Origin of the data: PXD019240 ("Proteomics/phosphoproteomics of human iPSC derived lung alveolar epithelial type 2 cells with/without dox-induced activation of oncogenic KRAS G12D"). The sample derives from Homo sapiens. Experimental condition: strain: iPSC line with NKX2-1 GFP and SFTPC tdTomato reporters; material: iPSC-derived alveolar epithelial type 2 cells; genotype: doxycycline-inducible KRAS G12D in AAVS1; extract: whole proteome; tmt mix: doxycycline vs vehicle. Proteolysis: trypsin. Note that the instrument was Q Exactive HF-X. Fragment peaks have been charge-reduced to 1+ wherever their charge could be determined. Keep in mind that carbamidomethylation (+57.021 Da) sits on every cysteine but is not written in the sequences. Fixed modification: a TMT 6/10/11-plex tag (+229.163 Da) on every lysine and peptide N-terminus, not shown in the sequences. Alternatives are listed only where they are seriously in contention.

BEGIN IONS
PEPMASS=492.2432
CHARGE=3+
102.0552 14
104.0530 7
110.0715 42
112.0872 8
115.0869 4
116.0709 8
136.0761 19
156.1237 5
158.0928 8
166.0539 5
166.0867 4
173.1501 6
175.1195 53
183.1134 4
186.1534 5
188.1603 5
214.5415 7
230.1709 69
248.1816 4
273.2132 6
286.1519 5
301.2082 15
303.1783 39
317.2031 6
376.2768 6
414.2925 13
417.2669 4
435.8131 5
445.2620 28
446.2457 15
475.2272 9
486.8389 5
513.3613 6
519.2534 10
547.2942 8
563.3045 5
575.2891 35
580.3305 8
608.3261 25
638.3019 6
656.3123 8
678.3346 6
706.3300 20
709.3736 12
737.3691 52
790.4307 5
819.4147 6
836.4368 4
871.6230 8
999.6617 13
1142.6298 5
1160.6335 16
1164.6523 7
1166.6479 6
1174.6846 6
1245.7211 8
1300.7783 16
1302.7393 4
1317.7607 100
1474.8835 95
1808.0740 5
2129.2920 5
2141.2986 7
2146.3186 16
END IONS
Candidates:
1. TDEMLHTDQR, 99%
Mods: only the fixed ones | Chemical formula: C57[13C]4H100N17[15N]O22S | Theoretical neutral mass: 1473.7085 Da | Precursor error: -0.5 ppm | Explained intensity: 37% | Bonds covered: 7 of 9 | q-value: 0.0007 | From protein: AT-rich interactive domain-containing protein 1A (ARID1A, O14497) | Position in protein: 1529-1538 | Species: Homo sapiens | Observed mass: 1473.708 Da | Residues whose order the peaks leave open: T1-D2, T7-D8
Fragment ions: y1 175.1195, y2 303.1783, y4 519.2534, y5 656.3123, b2 446.2457, b3 575.2891, b4 706.3300, b5 819.4147, y1-17 158.0928, y2-17 286.1519, y5-18 638.3019, a3 547.2942, a4 678.3346, E immonium 102.0552, M immonium 104.0530, H immonium 110.0715, R-17 immonium 112.0872, intact tag 230.1709